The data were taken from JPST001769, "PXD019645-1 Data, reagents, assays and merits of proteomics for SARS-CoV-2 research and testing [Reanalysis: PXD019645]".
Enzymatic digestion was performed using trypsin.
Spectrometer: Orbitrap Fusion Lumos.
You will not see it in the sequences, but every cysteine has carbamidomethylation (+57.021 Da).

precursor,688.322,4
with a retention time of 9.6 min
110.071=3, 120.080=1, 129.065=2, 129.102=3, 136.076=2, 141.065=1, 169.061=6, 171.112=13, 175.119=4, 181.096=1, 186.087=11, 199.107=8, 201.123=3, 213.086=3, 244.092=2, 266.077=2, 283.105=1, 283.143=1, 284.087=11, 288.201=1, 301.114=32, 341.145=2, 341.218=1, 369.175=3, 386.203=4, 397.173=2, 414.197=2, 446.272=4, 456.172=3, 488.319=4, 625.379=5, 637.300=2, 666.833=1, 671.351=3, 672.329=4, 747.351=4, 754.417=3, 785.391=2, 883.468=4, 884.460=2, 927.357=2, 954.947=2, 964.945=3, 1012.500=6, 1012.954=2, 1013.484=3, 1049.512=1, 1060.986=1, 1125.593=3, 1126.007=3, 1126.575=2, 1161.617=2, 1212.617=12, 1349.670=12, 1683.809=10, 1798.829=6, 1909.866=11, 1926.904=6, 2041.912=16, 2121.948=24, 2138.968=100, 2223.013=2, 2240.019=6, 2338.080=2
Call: GQDLPTPDQDNGYHSLEEEHSLLR (near certain)
Mods: none; Molecular formula: C116H176N34O44; Calculated monoisotopic mass: 2749.2580 Da; Cleavages seen: 20 of 23
Peak assignments:
m/z 110.071: imm H
m/z 136.076: imm Y
m/z 169.061: b2-NH3
m/z 171.112: internal PT-CO
m/z 175.119: y1
m/z 181.096: internal PT-H2O
m/z 186.087: b2
m/z 199.107: internal PT
m/z 201.123: internal SL
m/z 213.086: internal PD
m/z 244.092: internal QD
m/z 283.105: b3-H2O
m/z 284.087: b3-NH3
m/z 288.201: y2
m/z 301.114: b3
m/z 341.145: internal PDQ
m/z 386.203: a4
m/z 397.173: b4-NH3
m/z 414.197: b4
m/z 456.172: internal PDQD
m/z 488.319: y4
m/z 625.379: y5
m/z 666.833: y11-NH3 2+
m/z 747.351: y19 3+
m/z 754.417: y6
m/z 785.391: y13 2+
m/z 883.468: y7
m/z 954.947: y16-H2O 2+
m/z 1012.500: y8
m/z 1012.954: y17-NH3 2+
m/z 1060.986: y18-H2O 2+
m/z 1125.593: y9
m/z 1212.617: y10
m/z 1349.670: y11
m/z 1683.809: y14
m/z 1798.829: y15
m/z 1909.866: y16-NH3
m/z 1926.904: y16
m/z 2041.912: y17
m/z 2121.948: y18-NH3
m/z 2138.968: y18
m/z 2223.013: y19-NH3
m/z 2240.019: y19